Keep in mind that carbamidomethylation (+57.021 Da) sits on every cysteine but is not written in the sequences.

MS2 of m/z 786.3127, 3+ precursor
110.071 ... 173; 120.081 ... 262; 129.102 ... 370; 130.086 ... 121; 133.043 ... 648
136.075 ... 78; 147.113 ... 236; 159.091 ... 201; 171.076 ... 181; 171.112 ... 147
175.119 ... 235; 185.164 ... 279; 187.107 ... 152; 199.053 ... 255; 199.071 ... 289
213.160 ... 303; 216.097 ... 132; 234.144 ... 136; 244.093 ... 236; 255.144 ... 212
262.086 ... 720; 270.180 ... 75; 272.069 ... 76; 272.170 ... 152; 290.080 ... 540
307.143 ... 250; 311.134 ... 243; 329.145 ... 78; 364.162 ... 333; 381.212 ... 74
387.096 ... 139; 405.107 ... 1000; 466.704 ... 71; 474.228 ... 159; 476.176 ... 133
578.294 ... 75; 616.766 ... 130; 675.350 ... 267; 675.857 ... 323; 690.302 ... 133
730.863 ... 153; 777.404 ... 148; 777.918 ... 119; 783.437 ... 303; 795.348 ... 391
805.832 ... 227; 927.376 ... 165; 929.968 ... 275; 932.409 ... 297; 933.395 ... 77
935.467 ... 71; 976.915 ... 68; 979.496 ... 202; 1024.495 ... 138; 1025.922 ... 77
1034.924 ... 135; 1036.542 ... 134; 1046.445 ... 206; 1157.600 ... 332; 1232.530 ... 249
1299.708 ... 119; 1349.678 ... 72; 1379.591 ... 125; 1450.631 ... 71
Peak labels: 147.113 is y(1), 307.143 is y(2), 364.162 is y(3), 578.294 is y(5), 795.348 is y(7), 932.409 is y(8), 466.704 is y(8)^2+, 1046.445 is y(9), 1232.530 is y(10), 616.766 is y(10)^2+, 1379.591 is y(11), 690.302 is y(11)^2+, 1450.631 is y(12), 805.832 is y(13)^2+, 927.376 is y(15)^2+, 976.915 is y(16)^2+, 290.080 is b(2), 405.107 is b(3), 129.102 is y(1)-18, 130.086 is y(1)-17, 1025.922 is y(17)-17^2+, 272.069 is b(2)-18, 387.096 is b(3)-18, 133.043 is a(1), 262.086 is a(2), 171.112 is internal-LG, 216.097 is internal-NE-28, 244.093 is internal-NE, 329.145 is internal-DVN, 110.071 is imm(H), 120.081 is imm(F), 159.091 is imm(W)
Putative IDs:
- CEDVNECAFWNHGCTLGCK, 99%
Modified residues: only the fixed ones | Precursor error: +1.4 ppm | Share of listed intensity explained: 58% | Backbone bonds with an ion: 14 of 18

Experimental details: The sample was prepared from Homo sapiens. The sample: material: urine; clinical group: healthy; extract: protein fraction (ultrafiltration retentate, digested); fraction: fraction 6; method: LC-MS/MS, Q Exactive. Dissociation method: HCD.